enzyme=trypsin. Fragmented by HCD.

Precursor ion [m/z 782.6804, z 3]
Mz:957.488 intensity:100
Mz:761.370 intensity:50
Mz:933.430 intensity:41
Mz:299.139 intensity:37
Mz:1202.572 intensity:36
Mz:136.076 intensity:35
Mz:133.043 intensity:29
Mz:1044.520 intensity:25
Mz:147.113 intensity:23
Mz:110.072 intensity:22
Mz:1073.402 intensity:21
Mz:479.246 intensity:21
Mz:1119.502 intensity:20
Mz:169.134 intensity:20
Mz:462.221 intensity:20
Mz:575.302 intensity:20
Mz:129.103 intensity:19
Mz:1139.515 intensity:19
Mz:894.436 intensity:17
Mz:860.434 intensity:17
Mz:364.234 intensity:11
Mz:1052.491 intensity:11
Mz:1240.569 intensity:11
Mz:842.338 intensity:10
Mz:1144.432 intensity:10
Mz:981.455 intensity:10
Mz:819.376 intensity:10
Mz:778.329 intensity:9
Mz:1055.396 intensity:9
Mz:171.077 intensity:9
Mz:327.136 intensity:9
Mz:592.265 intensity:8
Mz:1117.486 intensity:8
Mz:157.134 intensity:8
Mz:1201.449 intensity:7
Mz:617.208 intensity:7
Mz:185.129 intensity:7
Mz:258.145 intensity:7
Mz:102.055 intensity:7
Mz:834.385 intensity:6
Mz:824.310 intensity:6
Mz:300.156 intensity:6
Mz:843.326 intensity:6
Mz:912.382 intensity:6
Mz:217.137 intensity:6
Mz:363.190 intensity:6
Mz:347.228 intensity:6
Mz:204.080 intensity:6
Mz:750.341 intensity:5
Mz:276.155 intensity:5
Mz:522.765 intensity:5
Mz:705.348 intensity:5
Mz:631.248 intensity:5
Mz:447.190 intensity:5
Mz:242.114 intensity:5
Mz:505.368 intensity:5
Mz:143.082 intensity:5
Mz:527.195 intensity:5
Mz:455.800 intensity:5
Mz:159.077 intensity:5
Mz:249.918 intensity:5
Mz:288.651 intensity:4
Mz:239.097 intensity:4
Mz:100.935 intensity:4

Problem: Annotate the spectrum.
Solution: y1 +K = 147.113; y2 +E = 276.155; y4 +GE = 462.221; y5 +I = 575.302; y7 +GE = 761.370; y8 +V = 860.434; y9 +P = 957.488; y9(2+) = 479.246; y10 +S = 1044.520; y10(2+) = 522.765; y12 +GT = 1202.572; b4 = 527.195; b7 +N[+0.9840]TV = 842.338; b9 +C[+57.0215]A = 1073.402; b10 +A = 1144.432; b11 +G = 1201.449; y1-H2O = 129.103; y2-H2O = 258.145; b9-H2O = 1055.396; a1 = 102.055; AA internal = 143.082; GT internal = 159.077; GEI internal = 300.156; imm(H) = 110.072; imm(C(cam)) = 133.043

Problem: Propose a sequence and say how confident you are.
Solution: EMEHN[+0.9840]TVC[+57.0215]AAGTSPVGEIGEEK
Posterior probability: 99%